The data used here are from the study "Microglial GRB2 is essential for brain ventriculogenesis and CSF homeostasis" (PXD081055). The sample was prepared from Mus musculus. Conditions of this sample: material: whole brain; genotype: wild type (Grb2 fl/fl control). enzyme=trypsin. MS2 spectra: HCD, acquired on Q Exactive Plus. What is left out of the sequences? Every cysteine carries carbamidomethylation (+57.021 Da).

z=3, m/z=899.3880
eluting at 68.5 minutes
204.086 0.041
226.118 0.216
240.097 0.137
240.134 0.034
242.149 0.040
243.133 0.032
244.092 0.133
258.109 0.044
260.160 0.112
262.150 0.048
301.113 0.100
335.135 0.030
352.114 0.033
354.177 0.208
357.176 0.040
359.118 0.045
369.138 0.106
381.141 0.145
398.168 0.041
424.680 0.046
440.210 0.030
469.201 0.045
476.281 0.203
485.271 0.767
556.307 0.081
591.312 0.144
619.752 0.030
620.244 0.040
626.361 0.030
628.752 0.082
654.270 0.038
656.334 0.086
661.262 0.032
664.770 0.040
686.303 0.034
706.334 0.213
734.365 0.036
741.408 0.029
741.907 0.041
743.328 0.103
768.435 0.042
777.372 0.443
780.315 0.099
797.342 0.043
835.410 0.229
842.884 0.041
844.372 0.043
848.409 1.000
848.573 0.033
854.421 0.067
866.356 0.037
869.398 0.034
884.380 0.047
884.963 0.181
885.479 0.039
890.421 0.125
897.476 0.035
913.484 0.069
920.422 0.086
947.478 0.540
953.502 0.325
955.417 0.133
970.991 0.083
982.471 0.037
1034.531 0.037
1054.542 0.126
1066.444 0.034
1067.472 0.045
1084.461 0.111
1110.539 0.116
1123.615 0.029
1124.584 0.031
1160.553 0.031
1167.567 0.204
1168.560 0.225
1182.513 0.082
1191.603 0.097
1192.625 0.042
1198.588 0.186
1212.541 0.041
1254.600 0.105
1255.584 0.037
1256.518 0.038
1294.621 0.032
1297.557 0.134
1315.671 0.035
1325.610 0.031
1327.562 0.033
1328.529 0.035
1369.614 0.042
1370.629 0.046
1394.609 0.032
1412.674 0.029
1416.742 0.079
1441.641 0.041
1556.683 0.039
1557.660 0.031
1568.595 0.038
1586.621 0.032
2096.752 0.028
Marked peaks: 262.15 y2+, 476.28 y4+, 591.31 y5+, 706.33 y6+, 777.37 y7+, 848.41 y8+, 947.48 y9+, 1110.54 y10+, 1167.57 y11+, 1254.60 y12+, 1369.61 y13+, 226.12 b2+, 398.17 b4+, 797.34 b8+, 884.38 b9+, 955.42 b10+, 1084.46 b11+, 1256.52 b13+, 1327.56 b14+, 1586.62 b17+, 381.14 b4-NH3+, 780.32 b8-NH3+, 866.36 b9-H2O+, 1066.44 b11-H2O+, 1568.60 b17-H2O+, 242.15 int VAA, 244.09 int DGA, 258.11 int AAD, 357.18 int VAAD, 359.12 int DGAD, 1370.63 y13+ 13C
Candidate: QPGDPSNTSAEDGADSGYVAADDTLSR
Confidence: very strong
PTMs: none; Mass error: -2.2 ppm; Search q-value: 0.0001; Protein: Syntaphilin (Snph, Q80U23); Protein positions: 228-254; Taxon: Mus musculus; Measured neutral mass: 2695.142 Da; Residues whose order the peaks leave open: Q1-P2, G3-D4, P5-T8, D12-G13, T24-L25, S26-R27